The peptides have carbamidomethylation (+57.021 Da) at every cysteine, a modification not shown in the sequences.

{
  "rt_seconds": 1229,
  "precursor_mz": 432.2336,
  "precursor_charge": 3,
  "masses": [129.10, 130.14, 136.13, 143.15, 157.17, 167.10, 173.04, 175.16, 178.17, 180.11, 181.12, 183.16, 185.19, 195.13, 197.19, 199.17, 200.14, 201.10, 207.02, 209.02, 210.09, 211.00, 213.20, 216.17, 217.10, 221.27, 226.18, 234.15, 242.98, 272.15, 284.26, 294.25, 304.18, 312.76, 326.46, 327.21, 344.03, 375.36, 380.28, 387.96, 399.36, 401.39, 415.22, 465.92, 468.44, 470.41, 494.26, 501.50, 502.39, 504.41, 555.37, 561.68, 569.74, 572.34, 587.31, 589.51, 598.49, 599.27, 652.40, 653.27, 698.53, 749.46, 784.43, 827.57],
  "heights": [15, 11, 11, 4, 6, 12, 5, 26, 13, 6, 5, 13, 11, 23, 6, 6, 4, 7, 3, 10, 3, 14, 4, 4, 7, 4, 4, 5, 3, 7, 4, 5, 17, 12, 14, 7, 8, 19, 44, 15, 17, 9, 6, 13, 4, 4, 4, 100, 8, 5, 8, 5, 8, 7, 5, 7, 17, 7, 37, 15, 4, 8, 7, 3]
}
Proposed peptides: {"VGHAEIVREER": "99%"}
Formula: C54H91N19O18; Calculated mass: 1293.6789 Da; Precursor mass error: +0.0 ppm; Matched intensity: 40%; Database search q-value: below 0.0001; Measured neutral mass: 1293.679 Da; Order taken from the database: I6-E9
Peaks accounted for: a2 (129.10); y1 (175.16); b4^2 (183.16); b3 (294.25); y2 (304.18); y9^3 (380.28); y10^3 (399.36); y6^2 (401.39); y3-H2O (415.22); y7^2 (465.92); b5 (494.26); y8^2 (501.50); y10^2 (598.49)

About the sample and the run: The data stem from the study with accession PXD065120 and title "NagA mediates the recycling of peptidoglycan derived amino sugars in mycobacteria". organism=Mycolicibacterium smegmatis. Sample details: material: whole cells; medium: Middlebrook 7H9; time: mid-exponential phase (OD600 0.8); genotype: wild type. Cleaved with trypsin. Tandem mass spectra were obtained on Orbitrap Fusion. MS2 resolution: low (0.5 m/z tolerance).